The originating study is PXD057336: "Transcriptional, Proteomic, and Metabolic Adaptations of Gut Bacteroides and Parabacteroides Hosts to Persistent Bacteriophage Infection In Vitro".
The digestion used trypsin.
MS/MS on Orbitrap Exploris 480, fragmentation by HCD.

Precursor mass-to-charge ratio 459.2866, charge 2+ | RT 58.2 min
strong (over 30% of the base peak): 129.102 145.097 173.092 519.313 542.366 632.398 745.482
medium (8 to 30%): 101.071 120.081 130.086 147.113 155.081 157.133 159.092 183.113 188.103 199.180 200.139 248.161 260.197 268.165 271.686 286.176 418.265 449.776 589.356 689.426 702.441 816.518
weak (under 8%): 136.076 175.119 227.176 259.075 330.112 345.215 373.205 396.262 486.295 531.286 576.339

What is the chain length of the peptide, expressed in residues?
9 residues.

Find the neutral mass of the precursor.
The value is 916.559 Da, the product of (m/z − 1.00728) and 2.

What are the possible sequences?
TALLTSALK
P(correct): 99%

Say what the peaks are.
145.097 is a2 | 745.482 is y7 | 173.092 is b2 | 632.398 is y6 | 519.313 is y5 | 129.102 is y1-H2O | 147.113 is y1 | 286.176 is b3 | 199.180 is internal-LL-CO | 260.197 is y2 | 816.518 is y8 | 130.086 is y1-NH3 | 155.081 is b2-H2O | 418.265 is y4 | 268.165 is b3-H2O | 227.176 is internal-LL | 373.205 is internal-LTSA

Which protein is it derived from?
Peptidase (DWW10_08615, A0A412YE11, Bacteroides intestinalis), residues 147 to 155 (not unique: other genes encoding it, 5).